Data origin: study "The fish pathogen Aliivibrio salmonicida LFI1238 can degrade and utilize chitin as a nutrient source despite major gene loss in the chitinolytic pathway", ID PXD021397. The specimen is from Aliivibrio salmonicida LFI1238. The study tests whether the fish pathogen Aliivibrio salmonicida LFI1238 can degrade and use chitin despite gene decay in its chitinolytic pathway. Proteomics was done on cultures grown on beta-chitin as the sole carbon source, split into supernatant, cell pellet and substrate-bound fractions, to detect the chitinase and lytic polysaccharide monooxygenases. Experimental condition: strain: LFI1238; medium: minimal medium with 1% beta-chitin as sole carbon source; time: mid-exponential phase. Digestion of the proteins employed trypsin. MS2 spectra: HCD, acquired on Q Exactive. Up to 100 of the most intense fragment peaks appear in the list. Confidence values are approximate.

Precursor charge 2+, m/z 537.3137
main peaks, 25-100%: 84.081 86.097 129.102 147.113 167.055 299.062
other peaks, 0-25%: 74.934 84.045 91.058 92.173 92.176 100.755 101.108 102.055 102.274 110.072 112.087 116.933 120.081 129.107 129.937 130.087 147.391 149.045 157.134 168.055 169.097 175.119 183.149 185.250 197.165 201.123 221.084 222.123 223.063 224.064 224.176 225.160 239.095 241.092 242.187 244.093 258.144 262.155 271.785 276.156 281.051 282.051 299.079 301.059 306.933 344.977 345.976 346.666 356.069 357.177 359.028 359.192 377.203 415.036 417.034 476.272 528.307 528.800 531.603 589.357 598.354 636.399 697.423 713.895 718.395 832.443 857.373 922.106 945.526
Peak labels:
147.113	y1
276.156	y2
377.203	y3
476.272	y4
589.357	y5
718.395	y6
832.443	y7
945.526	y8
242.187	b2
598.354	b5
697.423	b6
129.102	y1-H2O
130.087	y1-NH3
258.144	y2-H2O
359.192	y3-H2O
224.176	b2-H2O
225.160	b2-NH3
101.108	a1
528.307	p-H2O++
528.800	p-NH3++
357.177	LNE internal
84.045	imm(E-H2O)
84.081	imm(K-NH3)
86.097	imm(L/I)
102.055	imm(E)
Peptide: KLNELVTEK
How sure: 99%
Modified residues: none | Formula: C47H84N12O16 | Precursor error: +0.0 ppm | Bonds covered: 8 of 8 | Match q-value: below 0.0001 | Taxon: Aliivibrio salmonicida | Observed mass: 1072.613 Da